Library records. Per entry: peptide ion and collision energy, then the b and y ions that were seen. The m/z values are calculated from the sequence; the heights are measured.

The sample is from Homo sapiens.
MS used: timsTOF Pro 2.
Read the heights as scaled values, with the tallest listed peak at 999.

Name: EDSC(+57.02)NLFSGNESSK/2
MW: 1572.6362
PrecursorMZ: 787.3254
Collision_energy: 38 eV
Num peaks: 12
450.219 341 y4
492.139 535 b4
606.182 652 b5
621.284 517 y6
708.316 999 y7
719.266 582 b6
855.384 617 y8
866.335 676 b7
953.367 464 b8
968.468 429 y9
1082.511 664 y10
1242.542 347 y11

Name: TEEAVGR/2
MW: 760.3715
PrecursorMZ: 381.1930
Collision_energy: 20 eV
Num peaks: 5
231.098 184 b2
360.140 141 b3
402.246 408 y4
531.289 999 y5
660.331 331 y6

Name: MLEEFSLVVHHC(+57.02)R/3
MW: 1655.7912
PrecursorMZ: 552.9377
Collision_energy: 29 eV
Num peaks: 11
460.748 931 y7^2
472.209 628 y3
504.264 916 y8^2
577.798 999 y9^2
609.267 666 y4
642.319 969 y10^2
706.841 908 y11^2
708.336 969 y5
807.404 492 y6
920.488 530 y7
1007.520 689 y8

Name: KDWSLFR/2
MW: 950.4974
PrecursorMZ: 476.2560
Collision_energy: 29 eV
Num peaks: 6
430.208 292 b3
435.271 324 y3
517.241 477 b4
522.303 460 y4
708.383 515 y5
823.410 999 y6

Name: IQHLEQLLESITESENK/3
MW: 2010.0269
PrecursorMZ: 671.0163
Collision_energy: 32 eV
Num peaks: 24
354.164 310 y6^2
375.201 320 b6^2
379.209 275 b3
390.198 451 y3
431.743 506 b7^2
477.230 218 y4
488.285 621 b8^2
492.293 775 b4
552.806 368 b9^2
575.285 640 y10^2
596.322 298 b10^2
606.273 708 y5
621.336 99 b5
707.321 999 y6
749.394 602 b6
820.405 205 y7
862.478 480 b7
907.437 653 y8
975.562 272 b8
1036.479 612 y9
1104.605 205 b9
1149.563 163 y10
1191.637 279 b10
1262.647 439 y11